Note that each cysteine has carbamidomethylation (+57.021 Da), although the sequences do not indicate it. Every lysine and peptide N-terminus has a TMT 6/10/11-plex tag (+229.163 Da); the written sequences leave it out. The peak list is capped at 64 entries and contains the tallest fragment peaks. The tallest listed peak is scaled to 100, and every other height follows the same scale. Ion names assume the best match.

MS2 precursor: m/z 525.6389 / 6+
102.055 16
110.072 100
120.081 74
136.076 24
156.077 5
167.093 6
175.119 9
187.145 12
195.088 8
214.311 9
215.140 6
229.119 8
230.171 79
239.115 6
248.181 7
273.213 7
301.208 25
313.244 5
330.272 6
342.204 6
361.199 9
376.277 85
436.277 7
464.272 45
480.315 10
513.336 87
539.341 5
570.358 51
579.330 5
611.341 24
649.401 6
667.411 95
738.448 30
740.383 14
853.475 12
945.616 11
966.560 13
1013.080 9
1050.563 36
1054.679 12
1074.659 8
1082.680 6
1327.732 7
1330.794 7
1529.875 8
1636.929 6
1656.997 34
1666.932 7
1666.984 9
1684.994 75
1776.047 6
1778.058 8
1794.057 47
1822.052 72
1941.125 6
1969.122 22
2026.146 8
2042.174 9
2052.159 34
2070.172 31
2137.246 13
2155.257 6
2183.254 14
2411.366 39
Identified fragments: immonium H at 110.07, y4 at 667.41, y2 at 513.34, y1 at 376.28, whole tag at 230.17, b8 at 1684.99, immonium F at 120.08, b9 at 1822.05, y3 at 570.36, a9 at 1794.06, b2 at 464.27, b14 at 2411.37, b11-H2O at 2052.16, a8 at 1657.00, b11 at 2070.17, y5 at 738.45, b1 at 301.21, b3 at 611.34, immonium Y at 136.08, b10 at 1969.12, immonium E at 102.06, b12 at 2183.25, b4 at 740.38, y7 at 966.56, y6 at 853.48, int(TI-CO) at 187.15, int(TEKK) at 945.62, a11 at 2042.17, b8-H2O at 1666.98, int(GH) at 195.09, int(LD) at 229.12, b7 at 1327.73, a1 at 273.21, a2 at 436.28, int(ILD) at 342.20, int(GH-CO) at 167.09, y4-H2O at 649.40, a12 at 2155.26, int(TI) at 215.14, a10 at 1941.13
Candidate peptides:
- AYFETEKKHFTILDAPGHK [secure]
Modifications: only the fixed ones; Molecular formula: C136[13C]16H234N30[15N]4O37; Calculated mass: 3147.7892 Da; Precursor mass error: +0.2 ppm; Cleavages seen: 16 of 18; Protein match: Eukaryotic peptide chain release factor GTP-binding subunit ERF3A (GSPT1, P15170); Neutral mass: 3147.790 Da; Order taken from the database: T5-K7

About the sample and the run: The sample material stems from Homo sapiens. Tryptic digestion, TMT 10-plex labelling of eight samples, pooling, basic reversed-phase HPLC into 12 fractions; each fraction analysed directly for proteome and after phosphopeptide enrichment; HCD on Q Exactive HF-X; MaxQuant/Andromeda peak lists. Recorded for this sample: strain: iPSC line with NKX2-1 GFP and SFTPC tdTomato reporters; material: iPSC-derived alveolar epithelial type 2 cells; genotype: doxycycline-inducible KRAS G12D in AAVS1; extract: whole proteome; tmt mix: doxycycline vs vehicle. The protease here was trypsin. Run on Q Exactive HF-X. Where isotope peaks gave a fragment's charge, it was converted to its singly charged m/z.